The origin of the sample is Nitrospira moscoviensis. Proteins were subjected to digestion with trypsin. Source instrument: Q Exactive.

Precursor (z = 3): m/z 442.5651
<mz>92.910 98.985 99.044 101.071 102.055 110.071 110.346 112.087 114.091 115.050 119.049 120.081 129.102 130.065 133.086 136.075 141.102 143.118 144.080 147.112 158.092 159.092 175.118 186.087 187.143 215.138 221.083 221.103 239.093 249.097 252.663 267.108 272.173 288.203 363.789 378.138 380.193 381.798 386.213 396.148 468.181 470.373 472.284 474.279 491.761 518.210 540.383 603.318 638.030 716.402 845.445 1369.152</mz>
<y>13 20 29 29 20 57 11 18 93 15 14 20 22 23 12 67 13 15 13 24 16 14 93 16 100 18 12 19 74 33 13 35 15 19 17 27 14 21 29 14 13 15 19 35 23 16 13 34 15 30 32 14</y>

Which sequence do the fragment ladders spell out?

The uncharged mass of the precursor at m/z 442.5651 (3+) is 1324.673 Da.

y ladder, starting at 19.018 for water plus a proton, read from the C-terminus:
y1 175.118: +156.100 = R
y2 288.203: +113.085 = L/I
y3 474.279: +186.076 = W
y4 603.318: +129.039 = E
y5 716.402: +113.084 = L/I
y6 845.445: +129.043 = E
Between the last y ion and the whole peptide (MH+): 480.24 = a gap, left open

Result: {480.24}ELEWLR, incomplete where a mass is shown. L = Leu or Ile.

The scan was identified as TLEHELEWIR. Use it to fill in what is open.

Gap 480.24 -> TLEH (480.233)
Calculated mass 1324.678 Da; observed 1324.673 Da.

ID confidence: very strong
Peak labels: 102.055: E immonium; 110.071: H immonium; 112.087: R-NH3 immonium; 158.092: y1-NH3; 159.092: W immonium; 175.118: y1; 187.143: a2; 215.138: b2; 288.203: y2; 378.138: internal EHE-H2O; 380.193: internal LEH; 396.148: internal EHE; 474.279: y3; 491.761: y7 2+; 603.318: y4; 716.402: y5; 845.445: y6